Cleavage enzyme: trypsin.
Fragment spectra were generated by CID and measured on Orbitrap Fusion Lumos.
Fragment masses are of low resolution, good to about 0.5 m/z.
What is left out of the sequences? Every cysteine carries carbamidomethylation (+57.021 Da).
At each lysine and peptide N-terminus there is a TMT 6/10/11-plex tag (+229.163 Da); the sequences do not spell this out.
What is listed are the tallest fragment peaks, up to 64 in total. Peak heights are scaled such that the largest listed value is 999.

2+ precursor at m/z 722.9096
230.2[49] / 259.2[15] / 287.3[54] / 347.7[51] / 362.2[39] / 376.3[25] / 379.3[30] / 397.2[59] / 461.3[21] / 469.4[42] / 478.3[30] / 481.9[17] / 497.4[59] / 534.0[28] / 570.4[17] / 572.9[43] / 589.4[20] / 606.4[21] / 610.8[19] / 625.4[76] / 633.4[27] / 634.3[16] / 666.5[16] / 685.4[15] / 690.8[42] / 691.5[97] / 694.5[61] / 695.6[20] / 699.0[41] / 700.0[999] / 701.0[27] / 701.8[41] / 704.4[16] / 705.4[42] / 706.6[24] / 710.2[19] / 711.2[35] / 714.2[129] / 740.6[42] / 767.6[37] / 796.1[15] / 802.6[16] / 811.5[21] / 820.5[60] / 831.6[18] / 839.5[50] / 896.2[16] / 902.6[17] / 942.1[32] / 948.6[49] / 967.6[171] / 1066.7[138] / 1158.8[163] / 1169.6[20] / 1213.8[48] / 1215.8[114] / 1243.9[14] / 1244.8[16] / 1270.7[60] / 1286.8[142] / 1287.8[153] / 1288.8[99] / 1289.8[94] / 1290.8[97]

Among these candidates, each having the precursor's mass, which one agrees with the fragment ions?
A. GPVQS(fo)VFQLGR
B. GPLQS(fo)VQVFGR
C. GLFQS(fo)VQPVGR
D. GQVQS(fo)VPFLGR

Candidate B, GPLQS(fo)VQVFGR.

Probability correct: 90%
Matched peaks:
| m/z | ion |
|---|---|
| 287.3 | b1 |
| 362.2 | y3-NH3 |
| 379.3 | y3 |
| 461.3 | y4-NH3 |
| 469.4 | a3 |
| 478.3 | y4 |
| 497.4 | b3 |
| 606.4 | y5 |
| 625.4 | b4 |
| 705.4 | y6 |
| 714.2 | precursor-H2O^2+ |
| 740.6 | b5 |
| 811.5 | a6 |
| 820.5 | y7 |
| 839.5 | b6 |
| 948.6 | y8 |
| 967.6 | b7 |
| 1066.7 | b8 |
| 1158.8 | y10 |
| 1213.8 | b9 |
| 1270.7 | b10 |